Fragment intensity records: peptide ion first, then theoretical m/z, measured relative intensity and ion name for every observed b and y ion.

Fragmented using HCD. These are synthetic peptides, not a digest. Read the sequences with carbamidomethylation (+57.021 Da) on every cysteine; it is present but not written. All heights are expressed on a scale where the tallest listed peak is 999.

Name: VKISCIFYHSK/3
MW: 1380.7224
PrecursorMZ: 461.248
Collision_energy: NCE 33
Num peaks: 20
147.113 609 y(1)
228.171 270 b(2)
234.145 375 y(2)
267.637 72 y(4)^2
294.662 106 b(5)^2
341.171 175 y(5)^2
341.255 92 b(3)
371.204 618 y(3)
477.729 238 y(7)^2
521.245 249 y(8)^2
534.267 700 y(4)
577.787 241 y(9)^2
588.317 431 b(5)
618.316 56 b(10)^2
641.834 310 y(10)^2
681.336 999 y(5)
701.401 114 b(6)
794.420 296 y(6)
954.450 127 y(7)
1041.482 328 y(8)

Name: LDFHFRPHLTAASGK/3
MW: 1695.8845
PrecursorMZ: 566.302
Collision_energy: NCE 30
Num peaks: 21
147.113 751 y(1)
204.134 228 y(2)
229.118 303 b(2)
291.166 146 y(3)
362.203 92 y(4)
433.241 86 y(5)
441.246 546 y(9)^2
513.246 90 b(4)
519.296 197 y(10)^2
525.767 168 b(8)^2
534.288 185 y(6)
582.309 209 b(9)^2
592.830 999 y(11)^2
632.833 131 b(10)^2
661.360 556 y(12)^2
668.352 109 b(11)^2
703.870 150 b(12)^2
734.894 386 y(13)^2
747.386 187 b(13)^2
775.897 152 b(14)^2
792.408 377 y(14)^2

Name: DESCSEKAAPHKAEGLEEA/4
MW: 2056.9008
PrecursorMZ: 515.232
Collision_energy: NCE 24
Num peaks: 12
219.098 92 y(2)
245.077 366 b(2)
348.140 32 y(3)
461.224 48 y(4)
570.930 60 b(16)^3
576.274 129 y(16)^3
605.284 999 y(17)^3
613.944 316 b(17)^3
648.299 80 y(18)^3
656.958 377 b(18)^3
855.891 44 b(16)^2
920.413 54 b(17)^2

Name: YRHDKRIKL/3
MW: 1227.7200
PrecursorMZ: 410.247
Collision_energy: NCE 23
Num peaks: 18
132.102 46 y(1)
229.119 7 b(3)^2
260.197 9 y(2)
286.632 21 b(4)^2
320.172 14 b(2)
329.242 999 y(5)^2
350.680 7 b(5)^2
386.756 15 y(6)^2
428.730 15 b(6)^2
455.285 16 y(7)^2
457.231 10 b(3)
485.272 10 b(7)^2
529.382 14 y(4)
533.336 7 y(8)^2
549.320 178 b(8)^2
572.258 698 b(4)
657.477 20 y(5)
772.504 7 y(6)

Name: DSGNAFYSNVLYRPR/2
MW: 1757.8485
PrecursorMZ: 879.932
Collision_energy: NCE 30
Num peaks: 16
175.119 50 y(1)
203.066 13 b(2)
272.172 177 y(2)
374.131 59 b(4)
445.168 100 b(5)
584.317 14 y(9)^2
592.236 23 b(6)
657.851 66 y(10)^2
693.370 63 y(11)^2
704.420 20 y(5)
778.902 51 y(13)^2
822.418 999 y(14)^2
1004.564 45 y(8)
1055.443 18 b(10)
1167.627 65 y(9)
1487.691 17 b(13)